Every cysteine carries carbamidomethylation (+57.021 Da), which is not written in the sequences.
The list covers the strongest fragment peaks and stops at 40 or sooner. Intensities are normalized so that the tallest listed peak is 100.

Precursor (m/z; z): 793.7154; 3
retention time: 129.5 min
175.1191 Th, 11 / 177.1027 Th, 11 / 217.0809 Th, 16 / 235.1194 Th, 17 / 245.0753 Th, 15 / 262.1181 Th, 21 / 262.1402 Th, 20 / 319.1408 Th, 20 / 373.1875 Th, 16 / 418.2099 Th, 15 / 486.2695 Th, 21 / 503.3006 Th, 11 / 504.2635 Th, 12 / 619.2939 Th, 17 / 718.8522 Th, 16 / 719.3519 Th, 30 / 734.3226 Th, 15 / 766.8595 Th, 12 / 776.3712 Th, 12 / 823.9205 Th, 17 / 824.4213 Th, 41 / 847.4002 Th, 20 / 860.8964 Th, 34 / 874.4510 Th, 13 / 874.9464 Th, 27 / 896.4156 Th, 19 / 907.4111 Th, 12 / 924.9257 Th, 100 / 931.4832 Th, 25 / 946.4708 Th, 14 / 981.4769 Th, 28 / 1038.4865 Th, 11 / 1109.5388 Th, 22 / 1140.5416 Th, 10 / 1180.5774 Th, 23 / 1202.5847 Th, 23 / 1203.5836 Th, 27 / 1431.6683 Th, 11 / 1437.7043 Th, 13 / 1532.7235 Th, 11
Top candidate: VGFNLGAGMTGGHAYVLDDELDK
Assignment confidence: 0.99
Modified residues: none | Calculated monoisotopic mass: 2378.1213 Da | Precursor error: +1.3 ppm | Bonds covered: 16 of 22 | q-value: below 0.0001 | From protein: Glutamate synthase [NADPH] large chain (gltB, O67512) | Position in protein: 1392-1414 | Measured neutral mass: 2378.124 Da | Stretches of unproven order: G2-F3, G8-M9, G11-H13, E20-L21, D22-K23
Peak annotations:
175.1191 Th, 11 none / 177.1027 Th, 11 none / 217.0809 Th, 16 int DE-CO / 235.1194 Th, 17 none / 245.0753 Th, 15 int DE / 262.1181 Th, 21 int FN / 262.1402 Th, 20 y2 / 319.1408 Th, 20 int GFN / 373.1875 Th, 16 none / 418.2099 Th, 15 b4 / 486.2695 Th, 21 none / 503.3006 Th, 11 none / 504.2635 Th, 12 y4 / 619.2939 Th, 17 y5 / 718.8522 Th, 16 none / 719.3519 Th, 30 none / 734.3226 Th, 15 y6 / 766.8595 Th, 12 b16++ / 776.3712 Th, 12 none / 823.9205 Th, 17 none / 824.4213 Th, 41 none / 847.4002 Th, 20 b9 / 860.8964 Th, 34 y16++ / 874.4510 Th, 13 none / 874.9464 Th, 27 none / 896.4156 Th, 19 y17++ / 907.4111 Th, 12 none / 924.9257 Th, 100 y18++ / 931.4832 Th, 25 none / 946.4708 Th, 14 y8 / 981.4769 Th, 28 y19++ / 1038.4865 Th, 11 y20++ / 1109.5388 Th, 22 y9 / 1140.5416 Th, 10 y22++ / 1180.5774 Th, 23 y10 / 1202.5847 Th, 23 none / 1203.5836 Th, 27 none / 1431.6683 Th, 11 y13 / 1437.7043 Th, 13 none / 1532.7235 Th, 11 b16

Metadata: Sample origin: Aquifex aeolicus. Recorded for this sample: strain: VF5; material: cells; medium: SME mineral medium with thiosulfate under H2/CO2; time: late exponential phase; extract: total protein extract (5% SDS), S-Trap digestion. The protease used was trypsin. Measured on Q Exactive (HCD).